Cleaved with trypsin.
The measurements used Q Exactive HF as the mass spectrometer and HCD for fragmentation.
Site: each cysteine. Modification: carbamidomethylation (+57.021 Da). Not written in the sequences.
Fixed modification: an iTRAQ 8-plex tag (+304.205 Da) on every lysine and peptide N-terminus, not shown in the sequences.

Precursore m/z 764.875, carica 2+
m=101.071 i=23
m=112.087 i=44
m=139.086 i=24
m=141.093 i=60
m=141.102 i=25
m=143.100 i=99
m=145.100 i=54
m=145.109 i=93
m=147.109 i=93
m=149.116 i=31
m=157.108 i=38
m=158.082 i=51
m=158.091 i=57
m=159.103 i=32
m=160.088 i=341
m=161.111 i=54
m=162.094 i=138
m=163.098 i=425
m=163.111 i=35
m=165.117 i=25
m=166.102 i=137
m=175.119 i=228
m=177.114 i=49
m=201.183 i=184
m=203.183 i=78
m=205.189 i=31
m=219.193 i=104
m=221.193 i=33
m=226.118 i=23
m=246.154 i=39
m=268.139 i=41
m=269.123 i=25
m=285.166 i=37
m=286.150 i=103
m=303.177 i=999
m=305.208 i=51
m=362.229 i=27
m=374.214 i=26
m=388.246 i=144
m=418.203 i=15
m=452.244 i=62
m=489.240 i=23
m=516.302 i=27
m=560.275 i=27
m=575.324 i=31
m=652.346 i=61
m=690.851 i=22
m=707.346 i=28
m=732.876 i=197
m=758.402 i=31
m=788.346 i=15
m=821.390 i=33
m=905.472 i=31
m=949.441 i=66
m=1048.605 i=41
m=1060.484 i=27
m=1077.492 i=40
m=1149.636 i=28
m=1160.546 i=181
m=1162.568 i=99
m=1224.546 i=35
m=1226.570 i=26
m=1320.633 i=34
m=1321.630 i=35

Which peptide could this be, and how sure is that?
{"M(+15.99)QGANFAADQR": "near certain"}

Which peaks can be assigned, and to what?
y2+: 303.18
y1+: 175.12
precursor-CH4SO++: 732.88
y2-NH3+: 286.15
b9-CH4SO+: 1162.57
y9+: 949.44
b1+: 452.24
y1-NH3+: 158.09
immonium R-NH3: 112.09
y10+: 1077.49
y1-H2O+: 157.11
y2-H2O+: 285.17
y7+: 821.39
b6-CH4SO+: 905.47
b5-CH4SO+: 758.40
y6+: 707.35
y5+: 560.28
y10-NH3+: 1060.48
b9+: 1226.57
immonium Q: 101.07
y4+: 489.24
y3+: 418.20

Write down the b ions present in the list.
b1 and b9.

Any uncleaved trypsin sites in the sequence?
Missed cleavages: none.